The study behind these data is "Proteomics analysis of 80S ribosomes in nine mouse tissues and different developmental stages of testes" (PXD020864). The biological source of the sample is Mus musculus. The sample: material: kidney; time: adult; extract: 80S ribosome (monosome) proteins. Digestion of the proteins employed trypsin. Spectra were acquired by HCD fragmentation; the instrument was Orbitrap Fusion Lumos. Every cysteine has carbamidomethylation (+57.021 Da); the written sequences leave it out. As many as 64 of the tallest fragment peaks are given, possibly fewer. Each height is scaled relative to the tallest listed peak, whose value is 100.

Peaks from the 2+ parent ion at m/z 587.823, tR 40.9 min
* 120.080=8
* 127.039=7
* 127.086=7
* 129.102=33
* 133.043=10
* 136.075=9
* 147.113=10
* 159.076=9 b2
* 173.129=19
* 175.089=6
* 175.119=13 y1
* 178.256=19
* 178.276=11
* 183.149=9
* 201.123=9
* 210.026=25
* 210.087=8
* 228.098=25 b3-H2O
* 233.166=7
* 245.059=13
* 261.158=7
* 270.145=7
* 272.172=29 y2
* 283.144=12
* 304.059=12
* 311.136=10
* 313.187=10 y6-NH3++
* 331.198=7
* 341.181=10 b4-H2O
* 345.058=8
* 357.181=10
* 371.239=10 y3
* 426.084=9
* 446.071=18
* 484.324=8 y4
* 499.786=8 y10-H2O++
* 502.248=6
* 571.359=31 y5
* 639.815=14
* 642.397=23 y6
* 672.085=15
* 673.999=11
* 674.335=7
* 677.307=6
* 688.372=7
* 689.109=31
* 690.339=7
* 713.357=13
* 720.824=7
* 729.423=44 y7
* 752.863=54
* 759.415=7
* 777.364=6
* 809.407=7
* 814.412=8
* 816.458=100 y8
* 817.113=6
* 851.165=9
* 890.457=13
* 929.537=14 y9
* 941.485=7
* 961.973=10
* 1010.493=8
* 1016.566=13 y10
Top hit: ASSLSSASLVPR
Certainty: firm, 99%
Alternatives: nothing close
Modifications: none | Formula: C49H87N15O18 | Calculated monoisotopic mass: 1173.6354 Da | Share of listed intensity explained: 38% | Backbone bonds with an ion: 10 of 11 | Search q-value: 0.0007 | Observed mass: 1173.631 Da | Specificity: one end was not made by the enzyme | Stretches of unproven order: A1-S2